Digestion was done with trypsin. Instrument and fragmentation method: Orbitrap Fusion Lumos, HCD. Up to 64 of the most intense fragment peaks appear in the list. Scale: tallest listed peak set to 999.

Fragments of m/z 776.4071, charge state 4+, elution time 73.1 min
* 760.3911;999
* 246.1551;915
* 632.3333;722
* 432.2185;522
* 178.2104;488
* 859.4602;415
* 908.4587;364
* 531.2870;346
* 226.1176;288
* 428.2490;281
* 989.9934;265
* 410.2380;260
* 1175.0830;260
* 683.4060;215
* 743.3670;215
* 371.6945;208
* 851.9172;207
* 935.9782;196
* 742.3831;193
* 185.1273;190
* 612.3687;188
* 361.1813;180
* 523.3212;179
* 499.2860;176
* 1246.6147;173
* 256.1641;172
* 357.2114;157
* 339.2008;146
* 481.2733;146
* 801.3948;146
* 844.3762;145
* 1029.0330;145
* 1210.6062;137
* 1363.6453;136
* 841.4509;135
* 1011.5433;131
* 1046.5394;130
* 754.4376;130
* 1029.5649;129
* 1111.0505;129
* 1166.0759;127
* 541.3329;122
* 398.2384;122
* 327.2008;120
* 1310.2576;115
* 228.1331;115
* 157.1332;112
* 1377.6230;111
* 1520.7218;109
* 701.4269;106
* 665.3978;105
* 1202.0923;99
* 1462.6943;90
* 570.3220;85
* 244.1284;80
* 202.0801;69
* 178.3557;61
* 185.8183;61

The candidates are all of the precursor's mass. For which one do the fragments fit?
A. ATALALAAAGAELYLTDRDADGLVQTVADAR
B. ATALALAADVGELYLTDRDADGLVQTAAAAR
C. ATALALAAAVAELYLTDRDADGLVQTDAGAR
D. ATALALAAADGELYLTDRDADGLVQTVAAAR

Answer: A
Per candidate, the matched b and y ions number 24 for A, 8 for B, 10 for C and 10 for D.

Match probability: 0.99
Fragment ions:
m/z 157.1332: int. AL-CO
m/z 185.1273: int. AL
m/z 226.1176: b3-H2O
m/z 228.1331: int. VQ
m/z 244.1284: b3
m/z 246.1551: y2
m/z 256.1641: int. ALA
m/z 327.2008: int. ALAA
m/z 339.2008: b4-H2O
m/z 357.2114: b4
m/z 361.1813: y3
m/z 371.6945: y7-H2O++
m/z 398.2384: int. GLVQ
m/z 410.2380: b5-H2O
m/z 428.2490: b5
m/z 432.2185: y4
m/z 523.3212: b6-H2O
m/z 531.2870: y5
m/z 541.3329: b6
m/z 612.3687: b7
m/z 632.3333: y6
m/z 665.3978: b8-H2O
m/z 683.4060: b8
m/z 742.3831: y7-H2O
m/z 743.3670: y7-NH3
m/z 754.4376: b9
m/z 760.3911: y7
m/z 801.3948: y15++
m/z 841.4509: y8-H2O
m/z 851.9172: y16++
m/z 859.4602: y8
m/z 908.4587: y17++
m/z 935.9782: b19-NH3++
m/z 989.9934: y18++
m/z 1011.5433: b12
m/z 1029.5649: y10
m/z 1046.5394: y19++
m/z 1111.0505: y20++
m/z 1166.0759: y22-H2O++
m/z 1175.0830: y22++
m/z 1202.0923: y23-NH3++
m/z 1210.6062: y23++